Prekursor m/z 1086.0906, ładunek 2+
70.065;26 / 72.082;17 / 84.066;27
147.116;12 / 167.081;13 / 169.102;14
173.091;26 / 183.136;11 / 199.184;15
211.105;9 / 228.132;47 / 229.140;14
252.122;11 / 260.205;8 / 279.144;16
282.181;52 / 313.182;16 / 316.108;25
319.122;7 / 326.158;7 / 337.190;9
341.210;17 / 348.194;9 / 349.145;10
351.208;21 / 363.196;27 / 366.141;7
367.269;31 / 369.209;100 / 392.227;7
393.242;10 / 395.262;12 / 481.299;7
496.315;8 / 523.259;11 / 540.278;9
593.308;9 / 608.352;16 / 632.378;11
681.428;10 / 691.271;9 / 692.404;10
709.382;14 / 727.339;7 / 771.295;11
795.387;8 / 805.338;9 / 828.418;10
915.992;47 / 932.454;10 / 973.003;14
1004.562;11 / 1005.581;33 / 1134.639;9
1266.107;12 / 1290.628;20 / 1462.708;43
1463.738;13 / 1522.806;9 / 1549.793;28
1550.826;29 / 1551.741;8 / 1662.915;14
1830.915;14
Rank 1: VQLPALSPTMETGTIVSWLK - 0.90
PTMs: none; Formula: C99H163N23O29S; Theoretical neutral mass: 2170.1708 Da; Cleavages seen: 9 of 19; Organism: Apis mellifera; Neutral mass: 2170.167 Da; Order taken from the database: V1-Q2, P4-A5, P8-E11, T12-I15, V16-W18
Assigned peaks:
70.065;26 "imm. P" / 72.082;17 "imm. V" / 84.066;27 "?"
147.116;12 "y1" / 167.081;13 "?" / 169.102;14 "?"
173.091;26 "?" / 183.136;11 "?" / 199.184;15 "?"
211.105;9 "b2-NH3" / 228.132;47 "b2" / 229.140;14 "b2 isotope"
252.122;11 "?" / 260.205;8 "y2" / 279.144;16 "?"
282.181;52 "LPA internal" / 313.182;16 "?" / 316.108;25 "?"
319.122;7 "?" / 326.158;7 "?" / 337.190;9 "?"
341.210;17 "b3" / 348.194;9 "?" / 349.145;10 "?"
351.208;21 "?" / 363.196;27 "?" / 366.141;7 "?"
367.269;31 "?" / 369.209;100 "PALS internal" / 392.227;7 "?"
393.242;10 "?" / 395.262;12 "LPAL internal" / 481.299;7 "?"
496.315;8 "?" / 523.259;11 "?" / 540.278;9 "?"
593.308;9 "?" / 608.352;16 "?" / 632.378;11 "y5"
681.428;10 "?" / 691.271;9 "?" / 692.404;10 "b7-NH3"
709.382;14 "?" / 727.339;7 "?" / 771.295;11 "?"
795.387;8 "?" / 805.338;9 "?" / 828.418;10 "?"
915.992;47 "y17++" / 932.454;10 "?" / 973.003;14 "?"
1004.562;11 "y9" / 1005.581;33 "?" / 1134.639;9 "?"
1266.107;12 "?" / 1290.628;20 "?" / 1462.708;43 "y13"
1463.738;13 "?" / 1522.806;9 "b15-NH3" / 1549.793;28 "y14"
1550.826;29 "?" / 1551.741;8 "?" / 1662.915;14 "y15"
1830.915;14 "y17"

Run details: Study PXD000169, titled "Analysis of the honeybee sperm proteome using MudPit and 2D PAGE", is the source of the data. The sample was sourced from Apis mellifera. Conditions of this sample: material: sperm; time: adult male, 2-3 weeks after emergence; method: MudPIT, strong cation exchange then C18, Agilent QTOF. Proteolysis was carried out with trypsin.